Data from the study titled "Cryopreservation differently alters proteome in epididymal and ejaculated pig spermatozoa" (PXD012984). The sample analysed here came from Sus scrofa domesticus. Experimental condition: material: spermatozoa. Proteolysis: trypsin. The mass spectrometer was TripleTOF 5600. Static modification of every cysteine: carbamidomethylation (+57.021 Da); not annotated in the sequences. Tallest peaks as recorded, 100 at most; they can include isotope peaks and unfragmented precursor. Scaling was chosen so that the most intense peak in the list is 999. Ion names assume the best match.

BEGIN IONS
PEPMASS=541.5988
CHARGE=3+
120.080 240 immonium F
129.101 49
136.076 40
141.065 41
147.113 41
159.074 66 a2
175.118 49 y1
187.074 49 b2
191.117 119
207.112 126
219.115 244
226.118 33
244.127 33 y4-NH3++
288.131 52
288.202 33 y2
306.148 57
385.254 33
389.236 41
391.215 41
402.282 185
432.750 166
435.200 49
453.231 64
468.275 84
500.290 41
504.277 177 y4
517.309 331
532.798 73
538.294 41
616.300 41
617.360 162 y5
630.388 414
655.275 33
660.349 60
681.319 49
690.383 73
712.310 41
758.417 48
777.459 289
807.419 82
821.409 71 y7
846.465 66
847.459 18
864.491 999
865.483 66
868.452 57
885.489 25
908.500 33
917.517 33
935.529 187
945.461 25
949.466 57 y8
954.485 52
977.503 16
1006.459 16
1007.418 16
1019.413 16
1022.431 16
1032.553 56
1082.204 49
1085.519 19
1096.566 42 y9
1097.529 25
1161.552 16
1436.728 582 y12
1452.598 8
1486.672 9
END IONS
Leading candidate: ADPDKFQGM[Oxidation]ISELR (0.99)
Precursor error: -1.5 ppm | Matched intensity: 24% | Backbone bonds with an ion: 8 of 13 | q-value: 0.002 | Neutral mass: 1621.775 Da | Order not shown by the fragments: A1-D2, P3-K5, G8-M9, S11-E12